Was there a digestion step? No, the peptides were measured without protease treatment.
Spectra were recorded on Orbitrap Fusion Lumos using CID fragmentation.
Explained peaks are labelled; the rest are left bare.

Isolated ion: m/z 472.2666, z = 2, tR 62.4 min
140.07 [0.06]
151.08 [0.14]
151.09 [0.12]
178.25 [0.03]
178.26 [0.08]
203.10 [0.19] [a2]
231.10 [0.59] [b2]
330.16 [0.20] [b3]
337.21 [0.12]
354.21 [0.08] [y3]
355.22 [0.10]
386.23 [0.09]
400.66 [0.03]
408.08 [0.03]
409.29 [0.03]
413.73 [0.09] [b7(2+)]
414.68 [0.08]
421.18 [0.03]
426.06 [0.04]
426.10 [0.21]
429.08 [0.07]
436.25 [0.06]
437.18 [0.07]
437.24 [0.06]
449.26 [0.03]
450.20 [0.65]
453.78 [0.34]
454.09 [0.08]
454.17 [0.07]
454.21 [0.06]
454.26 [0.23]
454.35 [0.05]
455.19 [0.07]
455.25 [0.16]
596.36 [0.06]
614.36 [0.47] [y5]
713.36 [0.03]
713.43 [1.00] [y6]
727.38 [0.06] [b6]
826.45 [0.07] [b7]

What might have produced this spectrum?
1. TEVFLHVV (99%)

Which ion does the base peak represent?
That peak, m/z 713.43, is y6: the last 6 residues (VFLHVV), charge 1+.